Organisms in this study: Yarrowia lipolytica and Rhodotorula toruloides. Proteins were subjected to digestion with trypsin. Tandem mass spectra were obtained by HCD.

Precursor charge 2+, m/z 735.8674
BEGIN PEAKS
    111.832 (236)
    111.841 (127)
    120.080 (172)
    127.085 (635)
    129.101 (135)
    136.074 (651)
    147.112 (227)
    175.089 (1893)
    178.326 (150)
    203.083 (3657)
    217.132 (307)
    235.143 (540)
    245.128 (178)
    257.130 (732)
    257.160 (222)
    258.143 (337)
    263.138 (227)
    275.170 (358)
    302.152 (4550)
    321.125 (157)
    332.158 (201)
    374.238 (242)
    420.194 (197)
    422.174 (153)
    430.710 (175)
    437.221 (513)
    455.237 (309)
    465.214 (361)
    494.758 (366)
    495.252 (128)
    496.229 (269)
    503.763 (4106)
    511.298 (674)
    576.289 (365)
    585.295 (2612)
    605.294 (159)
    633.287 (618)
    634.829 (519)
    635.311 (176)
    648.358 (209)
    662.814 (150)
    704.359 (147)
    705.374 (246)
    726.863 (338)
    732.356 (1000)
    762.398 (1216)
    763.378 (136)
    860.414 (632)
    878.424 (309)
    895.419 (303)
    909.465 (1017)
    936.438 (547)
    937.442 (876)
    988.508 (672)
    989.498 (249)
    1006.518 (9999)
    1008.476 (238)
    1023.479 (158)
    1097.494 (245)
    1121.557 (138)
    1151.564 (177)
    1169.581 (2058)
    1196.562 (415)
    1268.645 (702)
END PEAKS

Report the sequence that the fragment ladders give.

The neutral mass of the precursor (m/z 735.8674, 2+) is 1469.720 Da.

y ladder as read from the C-terminus, with water plus a proton (19.018) as the base:
y1 147.112: +128.094 = K
y2 275.170: +128.058 = Q
y3 374.238: +99.068 = V
y4 511.298: +137.060 = H
y5 648.358: +137.060 = H
y6 705.374: +57.016 = G
y7 762.398: +57.024 = G
y8 909.465: +147.067 = F
y9 1006.518: +97.053 = P
y10 1169.581: +163.063 = Y
y11 1268.645: +99.064 = V
Remaining mass between the last y ion and MH+: 202.08 = a gap (could be A + M, or T + T, in either order)

b ladder (N-terminus first), start = proton (1.007):
b2 203.083: +202.076 = a gap (could be A + M, or D + S, or T + T, in either order)
b3 302.152: +99.069 = V
b4 465.214: +163.062 = Y
b? 1097.494: +632.280 = unidentified residues
b? 1196.562: +99.068 = V
Taking water and the last b ion from MH+ leaves 256.15 = a gap (could be K + Q, in either order)

Result: [202.076 Da]VYPFGGHHVQK, incomplete where a mass is shown.

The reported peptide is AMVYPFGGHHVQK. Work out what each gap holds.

AM accounts for the 202.076 gap (calc. 202.078).
Whole peptide: calculated 1469.724 Da, measured 1469.720.

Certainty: 0.99
Ions assigned: y1 = 147.112, y2 = 275.170, y3 = 374.238, y4 = 511.298, y5 = 648.358, y6 = 705.374, y7 = 762.398, y8 = 909.465, y8^2 = 455.237, y9 = 1006.518, y9^2 = 503.763, y10 = 1169.581, y10^2 = 585.295, y11 = 1268.645, y11^2 = 634.829, b2 = 203.083, b3 = 302.152, b4 = 465.214, b10 = 1097.494, b11 = 1196.562, b12^2 = 662.814, y1-H2O = 129.101, y2-H2O = 257.160, y2-NH3 = 258.143, y9-NH3 = 989.498, y9-NH3^2 = 495.252, a2 = 175.089, a4 = 437.221, parent-H2O^2 = 726.863, PF-CO internal = 217.132, VY-CO internal = 235.143, PF internal = 245.128, VY internal = 263.138, PFGGH internal = 496.229, PFGGHH internal = 633.287, immonium F = 120.080, immonium Y = 136.074